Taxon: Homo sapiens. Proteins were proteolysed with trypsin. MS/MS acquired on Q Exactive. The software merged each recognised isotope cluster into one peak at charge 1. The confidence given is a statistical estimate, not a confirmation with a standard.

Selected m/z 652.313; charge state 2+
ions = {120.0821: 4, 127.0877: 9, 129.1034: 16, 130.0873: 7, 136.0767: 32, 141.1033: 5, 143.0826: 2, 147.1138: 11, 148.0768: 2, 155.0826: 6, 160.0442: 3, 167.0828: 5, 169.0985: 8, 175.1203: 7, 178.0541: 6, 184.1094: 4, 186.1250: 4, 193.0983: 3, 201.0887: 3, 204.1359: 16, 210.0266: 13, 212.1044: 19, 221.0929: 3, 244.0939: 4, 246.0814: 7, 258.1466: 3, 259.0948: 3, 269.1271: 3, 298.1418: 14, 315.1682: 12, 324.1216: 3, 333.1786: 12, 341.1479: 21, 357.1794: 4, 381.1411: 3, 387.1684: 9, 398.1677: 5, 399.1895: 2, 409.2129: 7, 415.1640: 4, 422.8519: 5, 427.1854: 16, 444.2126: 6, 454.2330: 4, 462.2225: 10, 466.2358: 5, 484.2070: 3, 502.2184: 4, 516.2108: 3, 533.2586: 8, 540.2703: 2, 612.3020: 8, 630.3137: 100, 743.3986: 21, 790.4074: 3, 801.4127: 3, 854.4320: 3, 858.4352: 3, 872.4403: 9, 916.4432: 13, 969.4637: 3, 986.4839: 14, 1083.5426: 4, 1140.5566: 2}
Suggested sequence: ENVPFSPAEEGK
How sure: near certain, 98%
Mods: none | Chemical formula: C57H86N14O21 | Monoisotopic mass: 1302.6092 Da | Share of listed intensity explained: 45% | Cleavages seen: 7 of 11 | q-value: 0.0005 | Order not fixed by the main ion series: E1-N2, V3-S6
Explained peaks: 147.1138 (y1) | 204.1359 (y2) | 333.1786 (y3) | 462.2225 (y4) | 533.2586 (y5) | 630.3137 (y6) | 244.0939 (b2) | 129.1034 (y1-18) | 130.0873 (y1-17) | 186.1250 (y2-18) | 444.2126 (y4-18) | 612.3020 (y6-18) | 315.1682 (a3) | 298.1418 (int PAE) | 427.1854 (int PAEE) | 484.2070 (int PAEEG) | 120.0821 (Imm-F)